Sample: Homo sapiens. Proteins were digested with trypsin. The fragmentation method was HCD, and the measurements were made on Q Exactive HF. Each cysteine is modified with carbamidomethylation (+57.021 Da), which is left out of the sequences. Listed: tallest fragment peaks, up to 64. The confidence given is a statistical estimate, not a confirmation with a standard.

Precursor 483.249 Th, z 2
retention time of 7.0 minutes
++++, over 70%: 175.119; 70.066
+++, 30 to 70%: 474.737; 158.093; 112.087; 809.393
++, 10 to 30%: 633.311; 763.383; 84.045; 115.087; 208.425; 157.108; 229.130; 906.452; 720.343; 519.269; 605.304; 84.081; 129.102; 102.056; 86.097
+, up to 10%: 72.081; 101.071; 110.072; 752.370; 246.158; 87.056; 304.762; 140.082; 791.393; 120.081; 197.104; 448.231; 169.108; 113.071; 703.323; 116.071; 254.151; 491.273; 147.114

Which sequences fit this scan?
RGFSANSAR
Assignment confidence: 99%
Also possible: none found

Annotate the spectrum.
imm N 87.056, imm R-NH3 112.087, imm F 120.081, y(1)-H2O 157.108, y(1)-NH3 158.093, y(1) 175.119, b(2)-NH3 197.104, y(2)-NH3 229.130, y(2) 246.158, b(4) 448.231, parent-NH3^2 474.737, a(5) 491.273, b(5) 519.269, y(6) 605.304, b(6) 633.311, b(7)-NH3 703.323, b(7) 720.343, y(7) 752.370, y(8) 809.393

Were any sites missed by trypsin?
Missed sites: 1, after R1.

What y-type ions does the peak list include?
y1, y2, y6, y7 and y8.

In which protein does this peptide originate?
Keratin, type II cytoskeletal 6A (KRT6A, P02538), residues 16 to 24 (shared; other genes: 2).

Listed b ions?
b4, b5, b6 and b7.